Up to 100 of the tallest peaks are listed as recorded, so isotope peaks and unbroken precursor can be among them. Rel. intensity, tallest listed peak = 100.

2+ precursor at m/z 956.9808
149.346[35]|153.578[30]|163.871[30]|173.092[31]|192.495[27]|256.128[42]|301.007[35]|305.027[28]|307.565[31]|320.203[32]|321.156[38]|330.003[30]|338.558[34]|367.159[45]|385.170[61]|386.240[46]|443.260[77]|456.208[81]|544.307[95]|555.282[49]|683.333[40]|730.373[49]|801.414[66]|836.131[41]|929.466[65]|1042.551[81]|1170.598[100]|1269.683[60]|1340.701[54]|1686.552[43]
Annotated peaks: 386.24: y4, 443.26: y5, 544.31: y6, 730.37: y8, 801.41: y9, 929.47: y10, 1042.55: y11, 1170.60: y12, 1269.68: y13, 1340.70: y14, 256.13: internal TPG, 385.17: internal PGTE, 456.21: internal PGTEA
Possible identities:
#1 STPGTEAVQIQAGETGPAAK, probability 0.99
Matched intensity: 59% | Backbone bonds with an ion: 10 of 19 | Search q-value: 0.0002 | Protein: Putative quinol-cytochrome c reductase, cytochrome b subunit (NITMOv2_1280, A0A0K2G9T1) | Protein positions: 2-21 | Organism: Nitrospira moscoviensis | Observed mass: 1911.947 Da | Order taken from the database: S1-E6, G13-E14, P17-K20

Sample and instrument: This one is from Nitrospira moscoviensis. Sample conditions: run type: fraction series; strain: M-1; genome: NZ_CP011801.1; material: cells; medium: NOB mineral salts medium with nitrite; setting: membrane bioreactor, steady state; extract: soluble protein fraction, high pH reversed-phase fractionated; fraction: high pH fraction 2. Digestion of the proteins employed trypsin. Acquisition was done on Q Exactive.